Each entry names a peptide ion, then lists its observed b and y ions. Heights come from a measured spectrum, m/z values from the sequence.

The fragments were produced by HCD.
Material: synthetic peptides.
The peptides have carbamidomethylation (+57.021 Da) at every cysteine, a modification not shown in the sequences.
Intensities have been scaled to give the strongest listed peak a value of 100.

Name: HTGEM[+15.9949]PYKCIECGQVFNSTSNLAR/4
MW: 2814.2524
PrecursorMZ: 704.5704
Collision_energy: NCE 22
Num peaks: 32
175.119 3 y1
246.156 7 y2
374.701 2 y7^2+
431.723 3 y8^2+
473.283 6 y4
505.257 20 y9^2+
508.209 3 b12^3+
554.791 6 y10^2+
560.315 22 y5
569.902 28 b14^3+
572.213 5 b5
602.925 44 b15^3+
617.273 6 b10^2+
651.948 10 b16^3+
661.363 20 y6
681.794 27 b11^2+
689.962 5 b17^3+
718.973 23 b18^3+
748.395 33 y7
761.810 19 b12^2+
790.321 9 b13^2+
832.329 3 b7
854.350 100 b14^2+
857.375 15 b22^3+
862.438 57 y8
903.884 94 b15^2+
977.418 21 b16^2+
992.472 15 y17^2+
1009.506 42 y9
1034.440 8 b17^2+
1108.575 9 y10
1229.017 2 b21^2+

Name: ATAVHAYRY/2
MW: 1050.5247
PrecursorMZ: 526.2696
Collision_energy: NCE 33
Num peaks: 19
173.092 13 b2
182.081 3 y1
244.129 11 b3
338.182 5 y2
343.198 5 b4
355.174 78 y5^2+
404.709 22 y6^2+
435.733 7 b8^2+
440.227 24 y7^2+
480.257 8 b5
490.751 22 y8^2+
501.246 17 y3
551.294 5 b6
572.283 62 y4
709.342 100 y5
714.357 1 b7
808.410 20 y6
879.447 25 y7
980.495 2 y8

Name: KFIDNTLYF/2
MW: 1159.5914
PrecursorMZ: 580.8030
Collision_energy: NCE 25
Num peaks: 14
166.086 79 y1
276.171 1 b2
329.150 84 y2
360.190 5 b6^2+
389.255 5 b3
416.732 6 b7^2+
442.234 1 y3
498.263 2 b8^2+
504.282 3 b4
543.281 1 y4
618.325 2 b5
719.372 30 b6
832.456 100 b7
995.520 52 b8

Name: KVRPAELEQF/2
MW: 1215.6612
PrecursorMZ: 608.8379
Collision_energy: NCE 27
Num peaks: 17
166.086 17 y1
228.171 1 b2
294.145 25 y2
384.272 13 b3
397.748 12 b7^2+
423.187 3 y3
462.269 37 b8^2+
526.298 100 b9^2+
536.271 3 y4
552.362 3 b5
681.404 26 b6
794.488 33 b7
833.404 8 y7
923.531 95 b8
989.505 9 y8
1051.589 19 b9
1088.573 8 y9

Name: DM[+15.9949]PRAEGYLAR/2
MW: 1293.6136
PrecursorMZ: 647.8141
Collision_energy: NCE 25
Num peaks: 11
175.119 11 y1
263.070 3 b2
516.783 10 y9^2+
579.325 8 y5
590.301 100 y10^2+
708.367 1 y6
716.303 5 b6
779.405 4 y7
936.388 2 b8
1049.472 3 b9
1120.509 6 b10

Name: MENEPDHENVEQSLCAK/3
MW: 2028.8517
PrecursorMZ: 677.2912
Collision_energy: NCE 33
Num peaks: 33
147.113 21 y1
218.150 29 y2
261.090 81 b2
353.681 1 y6^2+
375.133 24 b3
378.181 62 y3
427.161 1 b7^2+
491.265 23 y4
491.682 1 b8^2+
504.176 12 b4
548.704 7 b9^2+
578.297 47 y5
598.238 2 b10^2+
657.809 34 y11^2+
662.759 1 b11^2+
706.355 38 y6
715.322 6 y12^2+
763.849 100 y13^2+
828.370 8 y14^2+
835.398 48 y7
853.315 3 b7
885.392 52 y15^2+
934.466 12 y8
949.913 30 y16^2+
982.357 2 b8
1048.509 22 y9
1096.400 10 b9
1177.552 15 y10
1195.468 6 b10
1314.611 3 y11
1324.511 3 b11
1429.638 2 y12
1526.690 5 y13

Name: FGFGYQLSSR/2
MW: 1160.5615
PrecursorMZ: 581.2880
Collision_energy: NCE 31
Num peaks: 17
175.119 6 y1
205.097 28 b2
262.151 5 y2
349.183 20 y3
352.166 4 b3
377.198 3 y6^2+
409.187 4 b4
462.267 31 y4
479.243 9 y8^2+
507.754 1 y9^2+
590.326 44 y5
753.389 31 y6
810.410 100 y7
813.393 1 b7
900.425 1 b8
957.479 26 y8
1014.500 43 y9